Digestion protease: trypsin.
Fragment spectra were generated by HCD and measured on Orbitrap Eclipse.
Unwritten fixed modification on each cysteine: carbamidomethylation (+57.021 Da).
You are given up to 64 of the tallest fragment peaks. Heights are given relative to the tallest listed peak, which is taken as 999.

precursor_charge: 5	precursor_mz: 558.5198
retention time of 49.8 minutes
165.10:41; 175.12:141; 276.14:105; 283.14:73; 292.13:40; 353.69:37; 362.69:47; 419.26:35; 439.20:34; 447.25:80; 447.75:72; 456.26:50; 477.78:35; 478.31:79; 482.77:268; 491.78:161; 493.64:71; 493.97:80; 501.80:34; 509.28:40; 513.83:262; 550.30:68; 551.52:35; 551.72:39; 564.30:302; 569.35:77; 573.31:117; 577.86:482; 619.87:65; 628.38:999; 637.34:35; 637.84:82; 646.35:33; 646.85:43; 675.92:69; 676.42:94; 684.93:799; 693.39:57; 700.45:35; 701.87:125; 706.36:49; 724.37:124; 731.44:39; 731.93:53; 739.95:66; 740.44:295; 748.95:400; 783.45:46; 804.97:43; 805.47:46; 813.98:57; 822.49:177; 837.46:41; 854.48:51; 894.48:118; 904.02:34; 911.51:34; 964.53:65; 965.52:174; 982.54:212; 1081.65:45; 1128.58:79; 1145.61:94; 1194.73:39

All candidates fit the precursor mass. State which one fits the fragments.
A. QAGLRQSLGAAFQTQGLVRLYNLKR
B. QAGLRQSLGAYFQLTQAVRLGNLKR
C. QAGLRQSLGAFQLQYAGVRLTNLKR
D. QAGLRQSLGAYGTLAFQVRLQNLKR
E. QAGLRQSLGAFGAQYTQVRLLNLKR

B, peptide QAGLRQSLGAYFQLTQAVRLGNLKR. Matching b and y ions: 8 for A, 19 for B, 7 for C, 12 for D and 7 for E.

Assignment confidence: almost certain
Identified fragments: y1 (175.12) | y6 (700.45) | y8²⁺ (478.31) | y9²⁺ (513.83) | y10²⁺ (577.86) | y11²⁺ (628.38) | y11³⁺ (419.26) | y12²⁺ (684.93) | y13²⁺ (748.95) | y14²⁺ (822.49) | y15²⁺ (904.02) | b8 (854.48) | b9 (911.51) | b9²⁺ (456.26) | b10 (982.54) | b10²⁺ (491.78) | b11 (1145.61) | b11²⁺ (573.31) | b12²⁺ (646.85) | y10-NH3²⁺ (569.35) | y11-NH3²⁺ (619.87) | y12-H2O²⁺ (675.92) | y12-NH3²⁺ (676.42) | y13-H2O²⁺ (739.95) | y13-NH3²⁺ (740.44) | y14-NH3²⁺ (813.98) | b5-NH3 (509.28) | b6-NH3 (637.34) | b7-NH3 (724.37) | b7-NH3²⁺ (362.69) | b8-NH3 (837.46) | b9-NH3 (894.48) | b9-H2O²⁺ (447.25) | b9-NH3²⁺ (447.75) | b10-H2O (964.53) | b10-NH3 (965.52) | b10-H2O²⁺ (482.77) | b11-NH3 (1128.58) | b11-H2O²⁺ (564.30) | b12-H2O²⁺ (637.84) | b13-H2O²⁺ (701.87) | internal-FQ (276.14) | internal-GAY (292.13) | internal-YFQ (439.20)